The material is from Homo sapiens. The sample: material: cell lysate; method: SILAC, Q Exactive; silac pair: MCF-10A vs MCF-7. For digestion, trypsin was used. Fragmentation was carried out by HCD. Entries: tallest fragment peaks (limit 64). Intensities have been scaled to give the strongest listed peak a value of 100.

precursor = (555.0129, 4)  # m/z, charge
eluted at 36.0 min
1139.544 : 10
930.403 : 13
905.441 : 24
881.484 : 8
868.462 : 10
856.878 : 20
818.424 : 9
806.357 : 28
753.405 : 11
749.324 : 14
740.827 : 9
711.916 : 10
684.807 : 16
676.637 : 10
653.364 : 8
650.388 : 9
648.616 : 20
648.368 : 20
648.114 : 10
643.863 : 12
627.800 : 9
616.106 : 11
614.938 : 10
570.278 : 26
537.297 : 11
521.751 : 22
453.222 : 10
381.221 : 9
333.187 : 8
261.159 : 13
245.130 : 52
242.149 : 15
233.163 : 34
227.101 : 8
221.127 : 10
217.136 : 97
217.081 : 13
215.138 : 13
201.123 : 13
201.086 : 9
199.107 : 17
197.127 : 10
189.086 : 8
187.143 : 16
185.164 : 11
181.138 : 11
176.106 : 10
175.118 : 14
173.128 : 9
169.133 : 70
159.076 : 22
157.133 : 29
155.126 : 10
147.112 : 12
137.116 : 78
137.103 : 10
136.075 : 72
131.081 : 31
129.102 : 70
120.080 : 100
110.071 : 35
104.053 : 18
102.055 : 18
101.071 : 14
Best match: IMLFTNEDNPHGNDSAKASR [firm]
PTMs: none
Error: -2.5 ppm
Share of listed intensity explained: 39%
Measured neutral mass: 2216.022 Da
Stretches of unproven order: I1-M2, D8-N9, G12-K17, A18-S19
Peaks accounted for:
102.055,imm E
104.053,imm M
110.071,imm H
120.080,imm F
175.118,y1
217.136,a2
245.130,b2
333.187,y3
453.222,y9^2
521.751,y10^2
570.278,y11^2
684.807,y13^2
740.827,y14-NH3^2
749.324,y14^2
806.357,y15^2
856.878,y16^2
905.441,y9
930.403,y17^2
1139.544,y11